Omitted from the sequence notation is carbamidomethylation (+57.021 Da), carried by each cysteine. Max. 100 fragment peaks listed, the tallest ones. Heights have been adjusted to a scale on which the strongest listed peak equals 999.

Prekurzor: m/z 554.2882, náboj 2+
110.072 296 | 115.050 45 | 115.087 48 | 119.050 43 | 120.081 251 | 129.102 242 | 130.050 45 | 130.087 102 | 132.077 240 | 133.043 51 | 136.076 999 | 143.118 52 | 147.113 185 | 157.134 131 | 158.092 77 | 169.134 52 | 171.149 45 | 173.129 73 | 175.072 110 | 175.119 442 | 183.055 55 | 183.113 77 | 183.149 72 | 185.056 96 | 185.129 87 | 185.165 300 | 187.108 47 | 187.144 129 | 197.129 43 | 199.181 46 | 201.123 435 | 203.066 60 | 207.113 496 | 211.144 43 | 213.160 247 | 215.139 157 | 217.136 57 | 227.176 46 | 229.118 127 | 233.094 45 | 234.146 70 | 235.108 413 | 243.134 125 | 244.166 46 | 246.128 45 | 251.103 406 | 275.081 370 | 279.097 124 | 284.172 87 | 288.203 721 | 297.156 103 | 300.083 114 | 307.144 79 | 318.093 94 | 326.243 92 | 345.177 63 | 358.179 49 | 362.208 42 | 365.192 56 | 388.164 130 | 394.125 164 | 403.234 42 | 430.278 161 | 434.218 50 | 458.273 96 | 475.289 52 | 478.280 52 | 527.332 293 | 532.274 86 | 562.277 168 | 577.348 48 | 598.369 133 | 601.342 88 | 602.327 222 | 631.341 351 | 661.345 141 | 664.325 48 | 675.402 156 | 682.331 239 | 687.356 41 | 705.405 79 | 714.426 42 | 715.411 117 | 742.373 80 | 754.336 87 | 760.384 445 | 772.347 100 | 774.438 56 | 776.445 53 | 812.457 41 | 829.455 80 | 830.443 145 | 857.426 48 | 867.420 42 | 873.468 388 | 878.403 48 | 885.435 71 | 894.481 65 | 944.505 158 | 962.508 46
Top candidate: YAIEVEDIR
Probability: 99%
Calculated monoisotopic mass: 1106.5608 Da
Mass error: +1.0 ppm
Share of listed intensity explained: 33%
Cleavages seen: 8 of 8
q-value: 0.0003
Order not fixed by the main ion series: none
What each peak is: 136.076 [Y immonium], 158.092 [y1-NH3], 175.119 [y1], 207.113 [a2], 235.108 [b2], 288.203 [y2], 403.234 [y3], 532.274 [y4], 631.341 [y5], 742.373 [y6-H2O], 760.384 [y6], 873.468 [y7], 944.505 [y8]

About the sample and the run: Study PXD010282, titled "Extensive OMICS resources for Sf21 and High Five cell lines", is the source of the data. Organisms in this study: Spodoptera frugiperda and Trichoplusia ni. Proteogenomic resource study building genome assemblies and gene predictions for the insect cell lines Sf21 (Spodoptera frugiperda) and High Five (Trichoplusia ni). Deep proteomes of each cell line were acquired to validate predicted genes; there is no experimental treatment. Sample details: strain: Sf21; material: cells; extract: tryptic peptides, high pH reversed-phase prefractionated; method: MaxQuant Andromeda peak list, HCD FTMS. Peptides were produced with trypsin as the protease. Charge deconvolution was applied to those fragments whose charge was readable.